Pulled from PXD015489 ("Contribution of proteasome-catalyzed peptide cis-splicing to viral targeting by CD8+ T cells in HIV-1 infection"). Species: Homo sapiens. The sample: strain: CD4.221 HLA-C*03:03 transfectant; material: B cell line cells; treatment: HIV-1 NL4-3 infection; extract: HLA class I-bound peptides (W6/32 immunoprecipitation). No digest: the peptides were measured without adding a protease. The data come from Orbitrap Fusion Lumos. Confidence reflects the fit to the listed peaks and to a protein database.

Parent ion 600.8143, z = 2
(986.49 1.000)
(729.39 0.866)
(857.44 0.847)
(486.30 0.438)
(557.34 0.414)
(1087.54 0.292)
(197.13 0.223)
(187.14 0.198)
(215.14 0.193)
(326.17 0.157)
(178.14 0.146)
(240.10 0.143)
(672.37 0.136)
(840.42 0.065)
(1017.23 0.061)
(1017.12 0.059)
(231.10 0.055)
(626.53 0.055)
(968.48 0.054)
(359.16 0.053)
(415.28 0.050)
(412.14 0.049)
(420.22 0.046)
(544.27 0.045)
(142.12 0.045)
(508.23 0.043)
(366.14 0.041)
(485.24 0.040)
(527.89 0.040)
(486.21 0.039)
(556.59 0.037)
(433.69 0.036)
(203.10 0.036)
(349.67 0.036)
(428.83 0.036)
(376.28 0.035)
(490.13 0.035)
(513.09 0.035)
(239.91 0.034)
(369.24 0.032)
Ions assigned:
mz,ion
187.14,a2
197.13,b2-H2O
203.10,internal TE-CO
215.14,b2
231.10,internal TE
326.17,b3-H2O
359.16,internal TEQ
420.22,y8-H2O++
485.24,y9-NH3++
486.30,y4
544.27,y10++
557.34,y5
672.37,y6
729.39,y7
840.42,y8-NH3
857.44,y8
968.48,b9
986.49,y9
1087.54,y10
Putative IDs: {"ITEQGDAPRTL": "99%"}
Chemical formula: C50H85N15O19 | Theoretical neutral mass: 1199.6146 Da | Error: -0.5 ppm | Backbone bonds with an ion: 8 of 10 | From protein: Gem-associated protein 6 (GEMIN6, Q8WXD5) | Residues: 117-127 | Protein's organism: Homo sapiens | Observed mass: 1199.614 Da